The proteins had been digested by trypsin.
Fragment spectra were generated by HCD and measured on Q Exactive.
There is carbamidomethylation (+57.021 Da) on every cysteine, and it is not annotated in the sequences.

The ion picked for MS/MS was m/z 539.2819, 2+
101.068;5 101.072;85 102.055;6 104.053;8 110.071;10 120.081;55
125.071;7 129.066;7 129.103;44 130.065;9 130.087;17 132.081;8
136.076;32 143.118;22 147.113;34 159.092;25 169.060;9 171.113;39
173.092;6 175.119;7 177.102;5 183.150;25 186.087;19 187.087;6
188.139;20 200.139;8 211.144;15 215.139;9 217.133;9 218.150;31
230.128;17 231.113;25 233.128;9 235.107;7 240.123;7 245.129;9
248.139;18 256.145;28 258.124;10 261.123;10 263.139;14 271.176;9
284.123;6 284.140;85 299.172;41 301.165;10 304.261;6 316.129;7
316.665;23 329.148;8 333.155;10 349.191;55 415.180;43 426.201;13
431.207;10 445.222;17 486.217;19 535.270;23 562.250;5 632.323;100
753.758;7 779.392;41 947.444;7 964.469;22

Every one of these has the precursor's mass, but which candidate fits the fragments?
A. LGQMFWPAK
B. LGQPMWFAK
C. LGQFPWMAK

Selected: C, LGQFPWMAK. Matched b and y ions: 6 for A, 6 for B and 10 for C.

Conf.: 0.99
Fragment assignments:
mz,ion
101.072,immonium Q
104.053,immonium M
120.081,immonium F
129.103,y1-18
130.087,y1-17
143.118,a2
147.113,y1
159.092,immonium W
171.113,b2
186.087,int. GQ
200.139,y2-18
217.133,int. FP-28
218.150,y2
245.129,int. FP
256.145,int. PW-28
271.176,a3
284.140,int. PW
299.172,b3
316.665,y5^2
333.155,int. GQF
349.191,y3
415.180,int. PWM
431.207,int. FPW
486.217,int. PWMA
535.270,y4
562.250,int. FPWM
632.323,y5
779.392,y6
947.444,y8-17
964.469,y8